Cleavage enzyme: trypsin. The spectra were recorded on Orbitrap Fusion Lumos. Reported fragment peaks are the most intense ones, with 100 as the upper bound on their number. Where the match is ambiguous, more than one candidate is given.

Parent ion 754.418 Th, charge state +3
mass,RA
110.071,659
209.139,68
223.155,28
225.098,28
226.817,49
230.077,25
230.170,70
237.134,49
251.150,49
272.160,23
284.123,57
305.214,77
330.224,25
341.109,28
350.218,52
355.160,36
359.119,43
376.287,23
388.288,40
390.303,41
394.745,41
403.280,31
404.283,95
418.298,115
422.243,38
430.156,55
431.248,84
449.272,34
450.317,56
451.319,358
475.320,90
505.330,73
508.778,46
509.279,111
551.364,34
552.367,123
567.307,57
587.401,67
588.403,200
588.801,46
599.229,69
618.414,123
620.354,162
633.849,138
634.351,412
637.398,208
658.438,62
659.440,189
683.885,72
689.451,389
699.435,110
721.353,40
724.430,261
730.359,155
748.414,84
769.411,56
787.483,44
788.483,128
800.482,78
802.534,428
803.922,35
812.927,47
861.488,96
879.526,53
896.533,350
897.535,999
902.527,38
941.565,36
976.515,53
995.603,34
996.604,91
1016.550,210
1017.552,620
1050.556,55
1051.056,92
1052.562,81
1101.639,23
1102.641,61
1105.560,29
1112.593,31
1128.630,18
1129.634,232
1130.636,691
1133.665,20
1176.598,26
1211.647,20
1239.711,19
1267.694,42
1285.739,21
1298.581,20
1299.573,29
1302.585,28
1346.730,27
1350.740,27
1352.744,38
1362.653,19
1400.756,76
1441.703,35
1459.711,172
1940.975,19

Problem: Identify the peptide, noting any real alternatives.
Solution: (tmtpro)-ISLALPGEAEDHSWK(tmtpro), probability 0.99

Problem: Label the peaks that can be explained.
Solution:
- imm H, 110.071
- int SLA, 272.160
- int PGE, 284.123
- tag ion, 305.214
- int PGEA, 355.160
- a1, 390.303
- b1, 418.298
- y4-18^2, 422.243
- y4^2, 431.248
- y1, 451.319
- b2, 505.330
- y7^2, 588.801
- int PGEAED, 599.229
- b3, 618.414
- y2, 637.398
- b4, 689.451
- y10-18^2, 721.353
- y3, 724.430
- y10^2, 730.359
- precursor-18^3, 748.414
- b12^2, 769.411
- b5, 802.534
- b13-18^2, 803.922
- b13^2, 812.927
- y4, 861.488
- y5, 976.515
- y6, 1105.560
- y7, 1176.598
- b10, 1285.739
- y9, 1362.653
- b11, 1400.756
- y10-18, 1441.703
- y10, 1459.711
Probable co-eluting peptide: (tmtpro)-VALAENDLHVPTFTK(tmtpro) (3+, m/z 755.10): b2 475.320, y2 552.367, b3 588.403, b4 659.440, y3 699.435, b5 788.483, y4 800.482, y5 897.535, b6 902.527, y6 996.604, b7 1017.552, b8 1130.636, y7 1133.665, b9 1267.694